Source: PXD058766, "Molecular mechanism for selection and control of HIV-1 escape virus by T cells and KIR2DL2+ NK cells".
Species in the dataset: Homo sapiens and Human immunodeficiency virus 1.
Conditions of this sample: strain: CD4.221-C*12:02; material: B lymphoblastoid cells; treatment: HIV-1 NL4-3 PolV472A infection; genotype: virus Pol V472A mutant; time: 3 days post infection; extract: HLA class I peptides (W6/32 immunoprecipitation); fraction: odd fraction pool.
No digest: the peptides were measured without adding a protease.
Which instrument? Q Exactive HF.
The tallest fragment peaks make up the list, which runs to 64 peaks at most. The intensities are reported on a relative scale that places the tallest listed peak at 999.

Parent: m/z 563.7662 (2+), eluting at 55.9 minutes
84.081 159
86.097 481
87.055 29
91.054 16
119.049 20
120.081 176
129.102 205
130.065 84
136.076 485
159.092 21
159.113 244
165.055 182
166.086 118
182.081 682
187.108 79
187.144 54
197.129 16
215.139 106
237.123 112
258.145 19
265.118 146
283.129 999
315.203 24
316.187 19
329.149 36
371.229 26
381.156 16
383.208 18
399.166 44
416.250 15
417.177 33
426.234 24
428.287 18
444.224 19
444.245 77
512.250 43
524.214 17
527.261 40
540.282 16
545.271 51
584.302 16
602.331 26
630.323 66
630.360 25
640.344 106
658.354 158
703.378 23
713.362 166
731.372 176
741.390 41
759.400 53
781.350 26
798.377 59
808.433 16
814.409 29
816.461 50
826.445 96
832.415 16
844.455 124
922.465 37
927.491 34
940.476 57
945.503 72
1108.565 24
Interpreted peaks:
166.086 → y(1) +F
329.149 → y(2) +Y
540.282 → b(4)
798.377 → b(7) +SGN
781.350 → b(7)-NH3
84.081 → K-NH3 immonium
87.055 → N immonium
120.081 → F immonium
136.076 → Y immonium
ID: KTYFSGNYF, 90%
PTMs: none; Chemical formula: C55H71N11O15; Calculated mass: 1125.5131 Da; Bonds covered: 3 of 8; Neutral mass: 1125.518 Da
Further peaks fit a co-eluting peptide: SVKEWTITY (2+), giving y(1) 182.081, b(2) 187.108, y(2) 283.129, b(3) 315.203, b(4) 444.245, b(5) 630.323, b(6) 731.372, b(7) 844.455, y(7) 940.476, b(8) 945.503